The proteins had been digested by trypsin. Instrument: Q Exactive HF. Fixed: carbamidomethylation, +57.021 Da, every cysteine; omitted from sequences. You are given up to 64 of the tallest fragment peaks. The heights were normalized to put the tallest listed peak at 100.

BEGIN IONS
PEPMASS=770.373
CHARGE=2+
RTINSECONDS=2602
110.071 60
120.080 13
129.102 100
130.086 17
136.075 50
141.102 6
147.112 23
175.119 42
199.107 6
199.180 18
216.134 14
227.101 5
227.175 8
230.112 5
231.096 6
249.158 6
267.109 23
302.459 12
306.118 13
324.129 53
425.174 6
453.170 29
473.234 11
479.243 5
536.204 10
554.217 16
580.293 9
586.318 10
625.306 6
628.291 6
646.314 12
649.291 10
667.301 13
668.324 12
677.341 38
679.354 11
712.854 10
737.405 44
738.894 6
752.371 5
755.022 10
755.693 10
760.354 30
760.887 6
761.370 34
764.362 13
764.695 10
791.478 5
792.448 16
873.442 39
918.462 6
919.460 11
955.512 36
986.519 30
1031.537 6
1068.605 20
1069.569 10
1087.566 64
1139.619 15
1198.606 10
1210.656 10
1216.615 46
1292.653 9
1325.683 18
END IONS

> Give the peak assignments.
m/z 175.12: y1
m/z 646.31: y5
m/z 760.35: y6
m/z 873.44: y7
m/z 986.52: y8
m/z 1087.57: y9
m/z 1216.62: y10
m/z 677.34: y11++
m/z 712.85: y12++
m/z 324.13: b3
m/z 453.17: b4
m/z 554.22: b5
m/z 667.30: b6
m/z 628.29: y5-H2O
m/z 1069.57: y9-H2O
m/z 1198.61: y10-H2O
m/z 668.32: y11-H2O++
m/z 306.12: b3-H2O
m/z 536.20: b5-H2O
m/z 649.29: b6-H2O
m/z 425.17: a4
m/z 761.37: p-H2O++
m/z 199.18: internal LL-CO
m/z 227.18: internal LL
m/z 231.10: internal ET
m/z 267.11: internal HE
m/z 110.07: Imm-H

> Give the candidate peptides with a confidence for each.
1. DAHETLLNNEIDR [0.99]
Likely interfering peptide: SKDAAIYLVTSSASK [z=2] - y1 147.11, b2 216.13, b5 473.23, y5 479.24, y6 580.29, b6 586.32, y7 679.35, y8 792.45, y11 1139.62, y12 1210.66, y13 1325.68